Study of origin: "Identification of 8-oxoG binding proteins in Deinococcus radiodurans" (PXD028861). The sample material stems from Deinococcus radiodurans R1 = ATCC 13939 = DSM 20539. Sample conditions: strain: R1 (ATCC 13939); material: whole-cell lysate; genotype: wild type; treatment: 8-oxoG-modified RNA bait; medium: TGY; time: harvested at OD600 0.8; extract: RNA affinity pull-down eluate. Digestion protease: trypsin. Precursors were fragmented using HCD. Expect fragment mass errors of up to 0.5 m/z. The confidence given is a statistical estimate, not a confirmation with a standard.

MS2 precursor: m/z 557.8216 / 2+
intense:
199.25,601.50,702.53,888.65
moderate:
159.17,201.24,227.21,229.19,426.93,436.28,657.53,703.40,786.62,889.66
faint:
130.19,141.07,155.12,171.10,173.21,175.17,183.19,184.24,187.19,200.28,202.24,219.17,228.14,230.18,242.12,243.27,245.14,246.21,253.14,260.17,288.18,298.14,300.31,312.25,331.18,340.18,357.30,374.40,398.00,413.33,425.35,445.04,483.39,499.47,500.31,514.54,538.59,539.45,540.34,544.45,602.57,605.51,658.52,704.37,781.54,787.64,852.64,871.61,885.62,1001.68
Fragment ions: 159.17 immonium W, 175.17 y1+, 199.25 a2+, 227.21 b2+, 229.19 y2-NH3+, 357.30 y3-NH3+, 374.40 y3+, 413.33 b3+, 514.54 b4+, 544.45 y5+, 601.50 y6+, 602.57 y6+ isotope, 702.53 y7+, 703.40 y7+ isotope, 852.64 b8-NH3+, 871.61 y8-NH3+, 888.65 y8+, 889.66 y8+ isotope, 1001.68 y9+
Match: IIWTGGIQAR (0.99)
Molecular formula: C51H83N15O13
Intensity explained: 60%
Backbone bonds with an ion: 7 of 9
Taxon: Deinococcus radiodurans
Observed mass: 1113.629 Da
Order not fixed by the main ion series: G6-I7, Q8-A9